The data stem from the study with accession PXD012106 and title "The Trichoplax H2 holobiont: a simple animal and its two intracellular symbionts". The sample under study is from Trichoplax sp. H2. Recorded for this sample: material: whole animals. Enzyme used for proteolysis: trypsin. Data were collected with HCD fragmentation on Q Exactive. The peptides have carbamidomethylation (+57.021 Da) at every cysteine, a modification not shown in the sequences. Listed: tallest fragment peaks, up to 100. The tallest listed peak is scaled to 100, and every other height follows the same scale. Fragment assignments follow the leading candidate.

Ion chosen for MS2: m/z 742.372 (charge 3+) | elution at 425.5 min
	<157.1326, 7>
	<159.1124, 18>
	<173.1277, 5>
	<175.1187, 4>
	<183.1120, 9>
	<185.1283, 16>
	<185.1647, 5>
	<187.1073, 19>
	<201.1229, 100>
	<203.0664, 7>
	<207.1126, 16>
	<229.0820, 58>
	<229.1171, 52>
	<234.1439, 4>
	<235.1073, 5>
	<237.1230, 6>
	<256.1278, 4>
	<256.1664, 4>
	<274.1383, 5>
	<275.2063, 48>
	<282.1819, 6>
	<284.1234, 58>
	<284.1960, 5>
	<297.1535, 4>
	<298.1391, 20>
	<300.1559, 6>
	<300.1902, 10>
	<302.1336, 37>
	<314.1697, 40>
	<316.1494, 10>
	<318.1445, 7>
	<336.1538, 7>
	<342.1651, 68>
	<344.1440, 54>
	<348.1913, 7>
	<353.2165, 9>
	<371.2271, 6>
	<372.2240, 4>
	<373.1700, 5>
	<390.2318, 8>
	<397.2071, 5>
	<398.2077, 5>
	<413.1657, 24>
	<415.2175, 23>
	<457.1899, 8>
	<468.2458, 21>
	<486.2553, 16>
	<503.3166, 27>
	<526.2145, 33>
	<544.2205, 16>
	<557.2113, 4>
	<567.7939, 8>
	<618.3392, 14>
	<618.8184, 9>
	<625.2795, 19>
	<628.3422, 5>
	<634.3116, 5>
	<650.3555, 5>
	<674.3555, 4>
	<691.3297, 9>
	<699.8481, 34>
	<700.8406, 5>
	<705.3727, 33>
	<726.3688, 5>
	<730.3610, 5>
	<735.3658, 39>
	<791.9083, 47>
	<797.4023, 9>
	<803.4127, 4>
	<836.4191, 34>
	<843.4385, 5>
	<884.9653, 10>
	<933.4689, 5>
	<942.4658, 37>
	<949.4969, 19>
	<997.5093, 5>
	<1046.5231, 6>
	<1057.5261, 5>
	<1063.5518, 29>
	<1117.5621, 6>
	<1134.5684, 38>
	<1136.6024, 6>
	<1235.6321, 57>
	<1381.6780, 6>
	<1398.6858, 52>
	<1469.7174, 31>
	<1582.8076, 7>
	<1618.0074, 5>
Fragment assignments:
m/z 201.1229: int(DL-CO)
m/z 342.1651: b3
m/z 229.0820: b2
m/z 284.1234: int(DSV-H2O)
m/z 1235.6321: y11
m/z 344.1440: int(DLD)
m/z 1398.6858: y12
m/z 229.1171: int(DL)
m/z 275.2063: y2
m/z 791.9083: y14++
m/z 314.1697: a3
m/z 735.3658: y13++
m/z 1134.5684: y10
m/z 942.4658: y17++
m/z 302.1336: int(DSV)
m/z 699.8481: y12++
m/z 836.4191: y7
m/z 526.2145: b5-H2O
m/z 705.3727: y6
m/z 1469.7174: y13
m/z 1063.5518: y9
m/z 503.3166: y4
m/z 415.2175: int(LDSV)
m/z 298.1391: int(LDS-H2O)
m/z 625.2795: b6-H2O
m/z 949.4969: y8
m/z 187.1073: y3-NH3++
m/z 207.1126: int(AY-CO)
m/z 544.2205: b5
m/z 185.1283: int(LA)
m/z 618.3392: y5
m/z 316.1494: int(LDS)
m/z 300.1902: int(SVL)
m/z 884.9653: y16++
m/z 691.3297: y12-NH3++
m/z 567.7939: y10++
m/z 390.2318: y3
m/z 457.1899: b4
m/z 157.1326: int(LA-CO)
m/z 336.1538: int(AYT)
m/z 318.1445: int(AYT-H2O)
m/z 1582.8076: y14
m/z 203.0664: int(DS)
m/z 348.1913: int(LAY)
m/z 1117.5621: y10-NH3
m/z 1046.5231: y9-NH3
m/z 1381.6780: y12-NH3
m/z 282.1819: int(SVL-H2O)
m/z 371.2271: int(SVLA)
m/z 933.4689: y17-H2O++
m/z 726.3688: y13-H2O++
m/z 235.1073: int(AY)
m/z 284.1960: int(VLA)
m/z 372.2240: y3-H2O
Leading candidate: (ac)-ADLDSVLAYTANLMSDIDKK
Reliability: very high
Competing matches: nothing close
Theoretical neutral mass: 2224.0933 Da; Bonds covered: 17 of 19; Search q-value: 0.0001; Protein: U6 snRNA-associated Sm-like protein LSm1 (LSM1, B3S3F7); Measured neutral mass: 2224.094 Da; Order taken from the database: A1-D2